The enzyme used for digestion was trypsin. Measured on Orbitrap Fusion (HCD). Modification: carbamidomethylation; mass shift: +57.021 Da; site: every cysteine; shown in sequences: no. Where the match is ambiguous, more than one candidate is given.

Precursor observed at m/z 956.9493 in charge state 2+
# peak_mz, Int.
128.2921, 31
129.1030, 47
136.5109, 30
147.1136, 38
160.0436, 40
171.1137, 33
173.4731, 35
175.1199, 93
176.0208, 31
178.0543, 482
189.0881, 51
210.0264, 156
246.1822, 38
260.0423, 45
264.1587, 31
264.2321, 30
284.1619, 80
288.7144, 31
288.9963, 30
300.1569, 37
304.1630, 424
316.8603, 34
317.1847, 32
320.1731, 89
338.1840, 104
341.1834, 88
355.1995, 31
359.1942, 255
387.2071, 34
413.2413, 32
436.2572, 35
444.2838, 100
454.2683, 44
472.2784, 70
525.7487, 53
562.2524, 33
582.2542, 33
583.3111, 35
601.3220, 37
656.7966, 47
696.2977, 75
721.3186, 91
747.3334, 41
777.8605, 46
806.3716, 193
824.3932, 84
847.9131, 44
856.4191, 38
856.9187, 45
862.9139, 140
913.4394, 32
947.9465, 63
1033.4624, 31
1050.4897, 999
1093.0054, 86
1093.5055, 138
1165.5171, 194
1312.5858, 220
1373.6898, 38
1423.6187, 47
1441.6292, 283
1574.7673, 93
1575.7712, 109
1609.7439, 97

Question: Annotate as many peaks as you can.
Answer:
m/z 175.1199: y1 +R
m/z 304.1630: y2 +E
m/z 582.2542: y4 +YD
m/z 696.2977: y5 +N
m/z 824.3932: y6 +K
m/z 1050.4897: y8 +PE
m/z 525.7487: y8^2+
m/z 1165.5171: y9 +D
m/z 1312.5858: y10 +F
m/z 656.7966: y10^2+
m/z 1441.6292: y11 +E
m/z 721.3186: y11^2+
m/z 777.8605: y12^2+ +I
m/z 806.3716: y13^2+ +G
m/z 862.9139: y14^2+ +L
m/z 913.4394: y15^2+ +T
m/z 189.0881: b2 +ST
m/z 359.1942: b4 +LG
m/z 472.2784: b5 +I
m/z 601.3220: b6 +E
m/z 1609.7439: b14
m/z 1033.4624: y8-NH3
m/z 1423.6187: y11-H2O
m/z 284.1619: b3-H2O
m/z 341.1834: b4-H2O
m/z 454.2683: b5-H2O
m/z 583.3111: b6-H2O
m/z 444.2838: a5
m/z 947.9465: parent-H2O^2+
m/z 171.1137: int. LG
m/z 300.1569: int. GIE
m/z 355.1995: int. PEK
m/z 413.2413: int. LGIE
m/z 747.3334: int. PEKNYD

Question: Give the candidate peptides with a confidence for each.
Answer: STLGIEFDPEKNYDER
Assignment confidence: very high, 99%

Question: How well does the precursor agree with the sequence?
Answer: The calculated m/z comes out at 956.9498, for an error of -0.5 ppm.

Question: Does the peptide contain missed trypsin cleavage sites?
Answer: Yes; the enzyme missed 1, after K11.

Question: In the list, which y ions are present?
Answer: y1, y2, y4, y5, y6, y8, y9, y10, y11, y12, y13, y14 and y15.

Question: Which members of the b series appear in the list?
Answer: b2, b4, b5, b6 and b14.